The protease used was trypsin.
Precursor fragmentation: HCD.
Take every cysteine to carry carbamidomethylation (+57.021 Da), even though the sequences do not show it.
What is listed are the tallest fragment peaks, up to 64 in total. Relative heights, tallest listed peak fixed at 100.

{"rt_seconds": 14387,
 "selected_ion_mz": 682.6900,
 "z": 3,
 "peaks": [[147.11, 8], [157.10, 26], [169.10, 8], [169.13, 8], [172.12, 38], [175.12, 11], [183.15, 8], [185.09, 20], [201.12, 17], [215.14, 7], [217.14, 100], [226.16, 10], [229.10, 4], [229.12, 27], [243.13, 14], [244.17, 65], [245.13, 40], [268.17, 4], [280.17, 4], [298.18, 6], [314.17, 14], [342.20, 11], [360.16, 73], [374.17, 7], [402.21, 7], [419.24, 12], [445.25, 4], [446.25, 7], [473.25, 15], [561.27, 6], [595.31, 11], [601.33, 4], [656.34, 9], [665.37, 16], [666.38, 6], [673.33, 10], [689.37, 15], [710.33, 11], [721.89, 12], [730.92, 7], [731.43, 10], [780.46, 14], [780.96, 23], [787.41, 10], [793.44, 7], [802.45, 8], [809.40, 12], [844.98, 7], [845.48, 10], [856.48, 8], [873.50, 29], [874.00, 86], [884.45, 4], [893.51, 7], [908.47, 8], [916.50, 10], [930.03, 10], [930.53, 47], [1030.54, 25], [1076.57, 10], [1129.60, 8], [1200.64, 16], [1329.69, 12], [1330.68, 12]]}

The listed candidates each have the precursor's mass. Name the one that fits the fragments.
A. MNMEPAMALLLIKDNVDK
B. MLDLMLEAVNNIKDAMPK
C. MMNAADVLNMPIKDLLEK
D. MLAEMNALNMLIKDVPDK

B. How many b and y ions match? 1 for A, 16 for B, 1 for C and 2 for D.

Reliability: 99%
Annotation:
y1	147.11
internal LD-CO	201.12
internal LE-CO	215.14
a2	217.14
y2-H2O	226.16
internal NN	229.10
internal LD	229.12
internal LE	243.13
y2	244.17
b2	245.13
internal LEA	314.17
internal LDL	342.20
b3	360.16
internal MLE	374.17
a4	445.25
y4	446.25
b4	473.25
y5	561.27
y12-H2O++	656.34
y6	689.37
y13++	721.89
y14++	787.41
y7	802.45
y8	916.50
y9	1030.54
y10	1129.60
y11	1200.64
y12	1329.69